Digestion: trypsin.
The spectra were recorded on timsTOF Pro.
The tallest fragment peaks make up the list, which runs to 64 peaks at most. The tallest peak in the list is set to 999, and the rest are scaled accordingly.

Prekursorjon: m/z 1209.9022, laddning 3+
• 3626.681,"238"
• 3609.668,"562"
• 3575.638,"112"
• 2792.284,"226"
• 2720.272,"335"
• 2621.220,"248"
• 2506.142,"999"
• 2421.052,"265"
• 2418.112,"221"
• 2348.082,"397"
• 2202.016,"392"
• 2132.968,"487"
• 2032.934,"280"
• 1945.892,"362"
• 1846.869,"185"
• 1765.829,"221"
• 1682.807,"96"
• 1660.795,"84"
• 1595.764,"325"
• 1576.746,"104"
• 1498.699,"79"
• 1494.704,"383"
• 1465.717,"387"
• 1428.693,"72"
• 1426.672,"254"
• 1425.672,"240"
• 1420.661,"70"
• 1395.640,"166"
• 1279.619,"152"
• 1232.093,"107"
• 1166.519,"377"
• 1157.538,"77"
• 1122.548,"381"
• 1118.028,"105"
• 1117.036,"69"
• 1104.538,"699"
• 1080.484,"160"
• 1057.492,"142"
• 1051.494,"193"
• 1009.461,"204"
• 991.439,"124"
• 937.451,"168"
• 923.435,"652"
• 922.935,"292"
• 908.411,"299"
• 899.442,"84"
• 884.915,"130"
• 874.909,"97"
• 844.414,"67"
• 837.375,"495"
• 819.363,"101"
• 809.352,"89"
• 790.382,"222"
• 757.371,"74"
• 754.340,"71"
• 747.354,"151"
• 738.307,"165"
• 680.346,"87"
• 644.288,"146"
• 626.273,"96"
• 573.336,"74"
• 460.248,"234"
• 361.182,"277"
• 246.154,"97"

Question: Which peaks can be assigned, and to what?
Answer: [(246.154, "y2"), (361.182, "y3"), (460.248, "y4"), (573.336, "y5"), (738.307, "b6"), (790.382, "y7"), (819.363, "b7-18"), (837.375, "b7"), (908.411, "b8"), (922.935, "y16^2"), (937.451, "y8"), (991.439, "b9-18"), (1009.461, "b9"), (1051.494, "y9"), (1104.538, "b10-18"), (1117.036, "y20^2"), (1122.548, "b10"), (1166.519, "y10"), (1279.619, "y11"), (1395.640, "b13"), (1426.672, "y12"), (1494.704, "b14"), (1595.764, "b15"), (1660.795, "y14"), (1682.807, "b16"), (1765.829, "b17-18"), (1945.892, "y17"), (2032.934, "y18"), (2202.016, "b21"), (2348.082, "y21"), (2506.142, "y23"), (2720.272, "y25")]

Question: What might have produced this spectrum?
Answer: VYVDTC[Carbamidomethyl]VATLSADVTSTPSYAFIDNFGC[Carbamidomethyl]LVDAR 99%

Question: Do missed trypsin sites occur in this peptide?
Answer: No site was missed.

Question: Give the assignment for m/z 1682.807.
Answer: Assignment for m/z 1682.807: b16, i.e. the first 16 residues (VYVDTCVATLSADVTS), charge 1+.

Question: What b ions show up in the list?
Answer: b6, b7, b8, b9, b10, b13, b14, b15, b16 and b21.

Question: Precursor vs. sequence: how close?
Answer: The error is -1.7 ppm, given a calculated m/z of 1209.9042.